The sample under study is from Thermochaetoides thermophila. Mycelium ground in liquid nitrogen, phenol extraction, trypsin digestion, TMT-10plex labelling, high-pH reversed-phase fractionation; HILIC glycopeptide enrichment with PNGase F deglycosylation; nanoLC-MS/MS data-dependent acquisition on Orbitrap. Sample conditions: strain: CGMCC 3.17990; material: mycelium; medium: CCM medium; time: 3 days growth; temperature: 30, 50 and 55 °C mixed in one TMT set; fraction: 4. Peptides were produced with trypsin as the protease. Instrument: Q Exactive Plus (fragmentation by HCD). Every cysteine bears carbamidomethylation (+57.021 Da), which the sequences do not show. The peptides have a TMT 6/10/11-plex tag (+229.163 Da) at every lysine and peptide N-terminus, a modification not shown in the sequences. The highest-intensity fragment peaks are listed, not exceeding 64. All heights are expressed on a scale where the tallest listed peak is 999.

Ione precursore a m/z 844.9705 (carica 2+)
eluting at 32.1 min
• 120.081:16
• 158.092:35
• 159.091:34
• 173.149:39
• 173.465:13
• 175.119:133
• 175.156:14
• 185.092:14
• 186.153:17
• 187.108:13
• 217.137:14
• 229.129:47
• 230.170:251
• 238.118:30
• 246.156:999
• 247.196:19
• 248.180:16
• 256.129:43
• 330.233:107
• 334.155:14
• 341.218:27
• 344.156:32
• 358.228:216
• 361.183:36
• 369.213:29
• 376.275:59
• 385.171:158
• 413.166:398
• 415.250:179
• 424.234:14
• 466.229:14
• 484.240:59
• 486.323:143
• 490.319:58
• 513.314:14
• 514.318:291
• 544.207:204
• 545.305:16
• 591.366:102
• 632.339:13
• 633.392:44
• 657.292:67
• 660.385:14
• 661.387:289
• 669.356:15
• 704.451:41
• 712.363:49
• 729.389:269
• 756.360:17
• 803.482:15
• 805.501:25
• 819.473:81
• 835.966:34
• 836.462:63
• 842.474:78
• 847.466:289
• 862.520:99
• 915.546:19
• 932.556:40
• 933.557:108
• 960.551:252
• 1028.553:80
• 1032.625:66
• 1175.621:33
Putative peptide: QGVFWIPSAIDAR
Estimated probability: 99%
PTMs: only the fixed ones
Monoisotopic mass: 1687.9249 Da
Matched intensity: 72%
Cleavages seen: 11 of 12
Source protein: Uncharacterized protein (CTHT_0048040, G0SAW6)
Organism: Chaetomium thermophilum
Precursor neutral mass: 1687.926 Da
Residues the ladder does not order: A9-I10
Matched peaks: 120.081 [imm. F], 158.092 [y1-NH3+], 159.091 [imm. W], 175.119 [y1+], 185.092 [int PS], 229.129 [y2-NH3+], 230.170 [tag ion], 238.118 [int PSA-H2O], 246.156 [y2+], 256.129 [int PSA], 330.233 [a1+], 334.155 [int FW], 344.156 [y3-NH3+], 358.228 [b1+], 361.183 [y3+], 369.213 [int IPSA], 415.250 [b2+], 484.240 [int PSAID], 486.323 [a3+], 514.318 [b3+], 545.305 [y5+], 632.339 [y6+], 633.392 [a4+], 661.387 [b4+], 712.363 [y7-NH3+], 729.389 [y7+], 819.473 [a5+], 835.966 [precursor-H2O++], 836.462 [precursor-NH3++], 842.474 [y8+], 847.466 [b5+], 932.556 [a6+], 960.551 [b6+], 1028.553 [y9+], 1175.621 [y10+]